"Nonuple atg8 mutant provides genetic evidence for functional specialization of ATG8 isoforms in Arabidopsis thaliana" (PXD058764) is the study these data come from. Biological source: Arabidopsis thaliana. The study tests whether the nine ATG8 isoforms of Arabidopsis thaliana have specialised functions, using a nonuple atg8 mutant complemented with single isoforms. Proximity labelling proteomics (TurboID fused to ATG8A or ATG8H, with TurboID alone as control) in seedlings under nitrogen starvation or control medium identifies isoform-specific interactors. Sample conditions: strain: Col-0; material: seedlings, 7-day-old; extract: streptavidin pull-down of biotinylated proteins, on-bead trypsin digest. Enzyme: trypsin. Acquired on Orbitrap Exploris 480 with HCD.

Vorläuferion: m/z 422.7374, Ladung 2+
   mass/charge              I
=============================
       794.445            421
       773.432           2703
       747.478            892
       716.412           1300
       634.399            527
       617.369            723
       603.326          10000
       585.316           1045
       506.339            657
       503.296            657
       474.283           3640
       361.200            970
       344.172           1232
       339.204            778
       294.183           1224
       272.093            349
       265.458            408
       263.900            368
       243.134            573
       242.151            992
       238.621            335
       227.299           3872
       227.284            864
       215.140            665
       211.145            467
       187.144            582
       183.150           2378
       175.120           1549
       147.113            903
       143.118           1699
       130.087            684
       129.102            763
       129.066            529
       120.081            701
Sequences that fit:
1. AGIEIWR (very strong)
Elemental formula: C39H61N11O10
Calculated monoisotopic mass: 843.4603 Da
Mass error: -0.0 ppm
Backbone bonds with an ion: 6 of 6
Observed mass: 843.460 Da
Order not fixed by the main ion series: none
Fragment ions:
| m/z | ion |
|---|---|
| 175.120 | y1 |
| 361.200 | y2 |
| 474.283 | y3 |
| 603.326 | y4 |
| 716.412 | y5 |
| 773.432 | y6 |
| 129.066 | b2 |
| 242.151 | b3 |
| 344.172 | y2-NH3 |
| 585.316 | y4-H2O |
| 215.140 | int(IE-CO) |
| 243.134 | int(IE) |